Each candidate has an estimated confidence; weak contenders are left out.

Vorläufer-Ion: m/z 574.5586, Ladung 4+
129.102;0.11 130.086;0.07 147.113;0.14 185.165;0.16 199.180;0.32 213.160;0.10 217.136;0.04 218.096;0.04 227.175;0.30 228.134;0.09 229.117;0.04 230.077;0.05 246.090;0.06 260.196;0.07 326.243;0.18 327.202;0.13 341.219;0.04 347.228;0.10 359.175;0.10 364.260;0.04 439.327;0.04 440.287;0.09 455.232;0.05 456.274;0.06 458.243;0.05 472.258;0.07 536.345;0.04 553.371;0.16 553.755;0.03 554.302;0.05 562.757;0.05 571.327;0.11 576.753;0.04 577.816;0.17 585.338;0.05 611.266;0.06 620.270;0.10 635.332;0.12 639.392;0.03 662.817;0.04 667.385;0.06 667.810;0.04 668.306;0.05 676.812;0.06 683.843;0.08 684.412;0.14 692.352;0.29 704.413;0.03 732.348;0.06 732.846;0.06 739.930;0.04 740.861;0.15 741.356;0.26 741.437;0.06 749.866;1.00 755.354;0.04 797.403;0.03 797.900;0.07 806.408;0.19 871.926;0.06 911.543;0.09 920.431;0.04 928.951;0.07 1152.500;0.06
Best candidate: LLVLNMIDNDNEGIRTHSIK, 0.99
Calculated monoisotopic mass: 2294.2053 Da | Backbone bonds with an ion: 15 of 19 | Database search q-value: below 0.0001 | Residues the ladder does not order: N11-E12, G13-I14, T16-H17
Fragment annotation:
y1-H2O 129.102
y1-NH3 130.086
y1 147.113
internal LV-CO 185.165
a2 199.180
internal LV 213.160
internal NM-CO 218.096
b2 227.175
internal LN 228.134
internal ID 229.117
internal DN 230.077
internal NM 246.090
y2 260.196
b3 326.243
internal VLN 327.202
y3 347.228
internal LNM 359.175
b4 439.327
internal LVLN 440.287
y8++ 456.274
internal VLNM 458.243
internal LNMI 472.258
b5-NH3 536.345
b5 553.371
y10++ 577.816
y5 585.338
y11++ 635.332
b6-NH3 667.385
y12-NH3++ 683.843
b6 684.412
y12++ 692.352
y13-H2O++ 740.861
y13-NH3++ 741.356
y6 741.437
y13++ 749.866
y14-H2O++ 797.403
y14-NH3++ 797.900
y14++ 806.408
y15++ 871.926
y8 911.543
y16-NH3++ 920.431
y16++ 928.951

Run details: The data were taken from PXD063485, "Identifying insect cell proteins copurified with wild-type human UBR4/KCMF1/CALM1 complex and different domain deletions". The biological source of the sample is Trichoplusia ni. Sample details: strain: High Five cells; material: purified recombinant human UBR4/KCMF1/CALM1 complex with copurified insect proteins; extract: HisTrap affinity and size-exclusion purification. The digestion used trypsin. Which instrument and fragmentation? Orbitrap Exploris 480 and HCD.